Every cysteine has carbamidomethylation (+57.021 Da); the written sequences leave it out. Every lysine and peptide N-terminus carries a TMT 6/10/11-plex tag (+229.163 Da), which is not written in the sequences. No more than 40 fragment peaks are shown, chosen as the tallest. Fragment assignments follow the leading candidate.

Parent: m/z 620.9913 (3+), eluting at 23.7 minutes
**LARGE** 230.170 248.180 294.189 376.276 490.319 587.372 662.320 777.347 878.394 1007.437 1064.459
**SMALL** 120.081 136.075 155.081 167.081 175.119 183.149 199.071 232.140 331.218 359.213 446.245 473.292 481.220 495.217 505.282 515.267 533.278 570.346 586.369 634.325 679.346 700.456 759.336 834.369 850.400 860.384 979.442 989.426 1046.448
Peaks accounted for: 376.276 (y1 +K), 490.319 (y2 +N), 587.372 (y3 +P), 294.189 (y3^2), 700.456 (y4 +L), 359.213 (b1 +E), 446.245 (b2 +S), 533.278 (b3 +S), 662.320 (b4 +E), 777.347 (b5 +D), 878.394 (b6 +T), 1007.437 (b7 +E), 1064.459 (b8 +G), 473.292 (y2-NH3), 570.346 (y3-NH3), 515.267 (b3-H2O), 759.336 (b5-H2O), 860.384 (b6-H2O), 989.426 (b7-H2O), 1046.448 (b8-H2O), 331.218 (a1), 505.282 (a3), 634.325 (a4), 850.400 (a6), 979.442 (a7), 155.081 (int(GP)), 230.170 (cleaved tag)
Best match: ESSEDTEGPLPNK, probability 99%
Elemental formula: C73[13C]8H131N17[15N]2O30
Calculated mass: 1859.9518 Da
Cleavages seen: 12 of 12
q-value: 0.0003
Protein: Protein SON (Son, F1MAQ7)

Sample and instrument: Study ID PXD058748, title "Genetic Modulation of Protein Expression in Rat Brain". Taxon: Rattus norvegicus. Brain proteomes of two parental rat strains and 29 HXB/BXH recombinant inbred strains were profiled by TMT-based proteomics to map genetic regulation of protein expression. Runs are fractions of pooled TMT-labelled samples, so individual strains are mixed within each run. Sample conditions: material: whole brain. The sample was digested using trypsin. MS instrument: Orbitrap Fusion | fragmentation: HCD.